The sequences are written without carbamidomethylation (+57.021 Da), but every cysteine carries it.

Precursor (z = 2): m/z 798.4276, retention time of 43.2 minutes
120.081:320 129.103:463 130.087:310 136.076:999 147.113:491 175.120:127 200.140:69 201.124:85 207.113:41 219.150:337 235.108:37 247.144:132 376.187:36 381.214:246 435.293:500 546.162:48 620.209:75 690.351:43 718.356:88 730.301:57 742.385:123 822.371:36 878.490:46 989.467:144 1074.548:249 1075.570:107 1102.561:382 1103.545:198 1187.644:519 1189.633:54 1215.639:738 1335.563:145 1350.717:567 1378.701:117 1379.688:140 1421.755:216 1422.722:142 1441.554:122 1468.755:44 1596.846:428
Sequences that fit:
#1 VFEGERPSSLLYAK (99%)
Modifications: none
Calculated mass: 1594.8355 Da
Precursor error: +3.2 ppm
Share of listed intensity explained: 62%
Cleavages seen: 8 of 13
Precursor neutral mass: 1594.841 Da
Matched peaks:
120.08	imm(F)
129.10	y1-H2O
130.09	y1-NH3
136.08	imm(Y)
147.11	y1
200.14	y2-H2O
201.12	y2-NH3
207.11	int. YA-CO
219.15	a2
235.11	int. YA
247.14	b2
376.19	b3
381.21	y3
718.36	b6
989.47	b9
1102.56	b10
1187.64	a11
1215.64	b11
1378.70	b12

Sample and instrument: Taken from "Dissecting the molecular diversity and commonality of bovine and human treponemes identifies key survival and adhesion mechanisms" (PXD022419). Conditions of this sample: material: cell pellet. enzyme=trypsin. The data come from Q Exactive.